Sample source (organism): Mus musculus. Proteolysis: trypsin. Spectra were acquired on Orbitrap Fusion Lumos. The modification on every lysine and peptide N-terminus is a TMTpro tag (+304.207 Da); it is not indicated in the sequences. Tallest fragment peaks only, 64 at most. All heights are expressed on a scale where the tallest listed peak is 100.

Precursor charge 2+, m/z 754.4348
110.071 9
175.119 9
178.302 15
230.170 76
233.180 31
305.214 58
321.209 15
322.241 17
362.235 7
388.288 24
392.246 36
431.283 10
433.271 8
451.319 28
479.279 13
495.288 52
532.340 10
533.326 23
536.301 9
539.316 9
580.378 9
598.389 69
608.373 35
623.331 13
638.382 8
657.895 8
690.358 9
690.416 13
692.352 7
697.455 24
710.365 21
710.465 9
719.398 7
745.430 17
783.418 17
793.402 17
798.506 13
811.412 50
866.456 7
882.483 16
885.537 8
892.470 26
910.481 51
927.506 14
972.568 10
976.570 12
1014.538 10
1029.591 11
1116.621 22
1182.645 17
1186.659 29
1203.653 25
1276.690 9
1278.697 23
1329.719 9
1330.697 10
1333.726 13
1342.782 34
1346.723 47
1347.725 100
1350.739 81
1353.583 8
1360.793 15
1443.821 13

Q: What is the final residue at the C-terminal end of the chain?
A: Phenylalanine, written F.

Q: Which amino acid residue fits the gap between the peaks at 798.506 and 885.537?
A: The interval measures 87.031 and matches serine (S), residue mass 87.032.

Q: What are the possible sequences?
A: SSGSSTVKF (0.99)

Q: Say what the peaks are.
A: 598.389 -> y2, 697.455 -> y3, 798.506 -> y4, 885.537 -> y5, 972.568 -> y6, 1029.591 -> y7, 1116.621 -> y8, 392.246 -> b1, 479.279 -> b2, 536.301 -> b3, 623.331 -> b4, 710.365 -> b5, 811.412 -> b6, 910.481 -> b7, 1342.782 -> b8, 580.378 -> y2-H2O, 692.352 -> b5-H2O, 793.402 -> b6-H2O, 892.470 -> b7-H2O, 783.418 -> a6, 882.483 -> a7, 745.430 -> parent-H2O²⁺, 305.214 -> tag ion

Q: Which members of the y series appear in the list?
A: y2, y3, y4, y5, y6, y7 and y8.

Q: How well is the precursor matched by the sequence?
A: m/z (calc) = 754.4342; error = +0.8 ppm.